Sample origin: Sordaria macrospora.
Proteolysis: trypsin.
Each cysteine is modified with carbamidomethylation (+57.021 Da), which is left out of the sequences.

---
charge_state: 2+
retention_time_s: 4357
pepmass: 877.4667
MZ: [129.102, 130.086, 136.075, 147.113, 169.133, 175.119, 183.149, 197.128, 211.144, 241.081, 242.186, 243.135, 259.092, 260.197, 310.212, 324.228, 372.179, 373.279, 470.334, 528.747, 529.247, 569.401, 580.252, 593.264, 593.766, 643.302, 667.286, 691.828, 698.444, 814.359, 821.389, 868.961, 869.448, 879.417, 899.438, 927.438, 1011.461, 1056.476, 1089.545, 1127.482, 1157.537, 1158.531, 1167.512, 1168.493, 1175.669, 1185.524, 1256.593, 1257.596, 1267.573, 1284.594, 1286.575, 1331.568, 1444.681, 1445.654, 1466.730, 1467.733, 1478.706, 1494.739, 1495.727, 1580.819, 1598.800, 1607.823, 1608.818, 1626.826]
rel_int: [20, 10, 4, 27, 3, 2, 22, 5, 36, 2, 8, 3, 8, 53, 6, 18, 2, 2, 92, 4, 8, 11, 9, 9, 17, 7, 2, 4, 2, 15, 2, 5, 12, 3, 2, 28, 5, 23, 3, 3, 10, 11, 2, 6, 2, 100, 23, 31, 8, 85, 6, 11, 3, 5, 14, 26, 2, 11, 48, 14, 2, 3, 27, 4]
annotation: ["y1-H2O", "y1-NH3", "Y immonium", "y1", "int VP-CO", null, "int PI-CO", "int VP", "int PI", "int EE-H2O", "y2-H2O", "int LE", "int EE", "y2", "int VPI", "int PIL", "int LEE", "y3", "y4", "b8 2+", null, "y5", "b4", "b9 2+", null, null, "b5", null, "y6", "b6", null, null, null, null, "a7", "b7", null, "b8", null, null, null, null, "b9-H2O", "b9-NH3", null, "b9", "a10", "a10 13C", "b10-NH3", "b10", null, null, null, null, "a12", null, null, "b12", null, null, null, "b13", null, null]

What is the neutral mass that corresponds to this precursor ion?
1752.919 Da, obtained as 2 × (m/z − 1.00728).

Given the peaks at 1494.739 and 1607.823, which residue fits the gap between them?
The peaks are 113.084 apart, matching leucine or isoleucine (L/I) with residue mass 113.084.

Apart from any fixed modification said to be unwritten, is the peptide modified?
No modifications to list.

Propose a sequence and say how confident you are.
RMYESFLEEVPILK
Estimated probability: 99%

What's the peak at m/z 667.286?
You are looking at b5 at m/z 667.286, which corresponds to the first 5 residues (RMYES), charge 1+.

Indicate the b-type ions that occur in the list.
b4, b5, b6, b7, b8, b9, b10, b12 and b13.